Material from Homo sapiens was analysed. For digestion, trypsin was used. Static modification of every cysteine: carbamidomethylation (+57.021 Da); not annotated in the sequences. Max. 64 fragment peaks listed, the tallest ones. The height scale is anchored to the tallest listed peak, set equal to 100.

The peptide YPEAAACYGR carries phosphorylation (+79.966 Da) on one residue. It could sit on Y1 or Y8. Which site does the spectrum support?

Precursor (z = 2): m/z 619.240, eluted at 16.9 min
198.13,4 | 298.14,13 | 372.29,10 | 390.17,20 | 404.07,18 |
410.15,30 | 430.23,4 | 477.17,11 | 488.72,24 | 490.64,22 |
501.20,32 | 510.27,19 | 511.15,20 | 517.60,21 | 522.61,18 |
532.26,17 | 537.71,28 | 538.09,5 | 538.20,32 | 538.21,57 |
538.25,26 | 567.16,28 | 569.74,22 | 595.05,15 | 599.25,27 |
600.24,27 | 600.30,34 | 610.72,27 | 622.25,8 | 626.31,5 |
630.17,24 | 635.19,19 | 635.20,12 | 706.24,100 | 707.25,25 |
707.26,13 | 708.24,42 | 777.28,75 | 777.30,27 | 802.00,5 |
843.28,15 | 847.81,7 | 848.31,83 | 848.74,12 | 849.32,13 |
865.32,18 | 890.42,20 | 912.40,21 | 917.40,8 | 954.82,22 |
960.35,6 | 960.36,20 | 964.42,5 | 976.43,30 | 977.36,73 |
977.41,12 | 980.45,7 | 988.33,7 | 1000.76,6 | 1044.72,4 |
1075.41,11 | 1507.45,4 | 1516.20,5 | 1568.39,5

The modified residue is Y8: YPEAAACY[Phospho]GR. The fragment evidence, y5 at 706.24, y6 at 777.28 and y7 at 848.31, agrees with Y8 but not with Y1.

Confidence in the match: 0.99
Peak identities: 706.24 [y5], 848.31 [y7], 777.28 [y6], 977.36 [y8], 537.71 [y9(2+)], 610.72 [precursor-17(2+)], 600.24 [internal PEAAAC], 390.17 [b3], 298.14 [internal PEA], 635.20 [y4], 988.33 [b8-18]